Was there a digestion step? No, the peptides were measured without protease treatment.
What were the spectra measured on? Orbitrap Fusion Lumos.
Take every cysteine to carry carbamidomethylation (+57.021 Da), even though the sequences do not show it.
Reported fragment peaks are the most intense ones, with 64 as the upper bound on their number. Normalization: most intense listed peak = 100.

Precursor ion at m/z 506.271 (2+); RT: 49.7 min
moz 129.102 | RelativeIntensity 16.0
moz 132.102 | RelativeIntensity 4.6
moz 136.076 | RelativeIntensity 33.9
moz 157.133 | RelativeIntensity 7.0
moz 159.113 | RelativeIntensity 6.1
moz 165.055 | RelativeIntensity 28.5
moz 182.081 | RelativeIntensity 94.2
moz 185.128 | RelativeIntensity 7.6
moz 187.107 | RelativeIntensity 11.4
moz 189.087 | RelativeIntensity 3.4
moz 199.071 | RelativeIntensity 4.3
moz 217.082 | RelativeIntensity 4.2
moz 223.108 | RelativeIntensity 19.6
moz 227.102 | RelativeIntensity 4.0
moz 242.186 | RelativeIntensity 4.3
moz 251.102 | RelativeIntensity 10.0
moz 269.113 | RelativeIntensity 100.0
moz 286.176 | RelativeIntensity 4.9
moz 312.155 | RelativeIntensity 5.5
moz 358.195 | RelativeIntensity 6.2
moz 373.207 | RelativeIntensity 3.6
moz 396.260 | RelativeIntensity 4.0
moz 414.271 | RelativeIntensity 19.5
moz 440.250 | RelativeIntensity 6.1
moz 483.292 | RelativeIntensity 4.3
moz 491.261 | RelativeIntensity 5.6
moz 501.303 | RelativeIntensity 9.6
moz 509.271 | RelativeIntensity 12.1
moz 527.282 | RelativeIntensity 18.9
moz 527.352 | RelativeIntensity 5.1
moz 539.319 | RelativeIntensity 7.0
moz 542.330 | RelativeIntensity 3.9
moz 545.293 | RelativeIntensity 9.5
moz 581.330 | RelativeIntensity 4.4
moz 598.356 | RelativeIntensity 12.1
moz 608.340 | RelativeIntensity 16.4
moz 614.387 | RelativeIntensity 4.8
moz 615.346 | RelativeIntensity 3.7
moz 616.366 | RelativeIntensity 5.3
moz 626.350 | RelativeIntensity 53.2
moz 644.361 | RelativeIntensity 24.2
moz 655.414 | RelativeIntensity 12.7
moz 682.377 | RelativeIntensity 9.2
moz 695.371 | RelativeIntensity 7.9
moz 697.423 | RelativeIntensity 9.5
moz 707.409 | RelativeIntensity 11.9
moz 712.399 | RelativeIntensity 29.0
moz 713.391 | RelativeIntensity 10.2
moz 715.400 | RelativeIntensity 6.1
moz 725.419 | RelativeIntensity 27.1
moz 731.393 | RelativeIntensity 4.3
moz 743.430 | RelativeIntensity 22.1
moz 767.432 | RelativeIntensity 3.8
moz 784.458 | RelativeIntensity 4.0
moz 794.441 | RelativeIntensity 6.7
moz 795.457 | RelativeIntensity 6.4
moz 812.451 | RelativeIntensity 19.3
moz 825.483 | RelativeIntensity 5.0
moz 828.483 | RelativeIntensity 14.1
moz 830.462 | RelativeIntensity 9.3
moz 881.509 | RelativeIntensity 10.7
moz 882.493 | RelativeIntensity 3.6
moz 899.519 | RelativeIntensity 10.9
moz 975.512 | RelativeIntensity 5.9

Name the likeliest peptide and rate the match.
ESIKSVVSY (0.99)

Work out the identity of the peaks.
136.076,imm Y
159.113,SV-CO internal
182.081,y1
187.107,SV internal
189.087,a2
199.071,b2-H2O
217.082,b2
242.186,IK internal
251.102,y2-H2O
269.113,y2
286.176,SVV internal
312.155,b3-H2O
373.207,SVVS internal
414.271,KSVV internal
440.250,b4-H2O
527.282,b5-H2O
545.293,b5
616.366,a6
626.350,b6-H2O
644.361,b6
682.377,y6
725.419,b7-H2O
743.430,b7
795.457,y7
812.451,b8-H2O
830.462,b8
882.493,y8
Another precursor seems to contribute: IAIKQTPEL [z=2] - y1 132.102, b2 185.128, y3 358.195, b6 655.414, y6 715.400, y7 828.483, b8 881.509, y8 899.519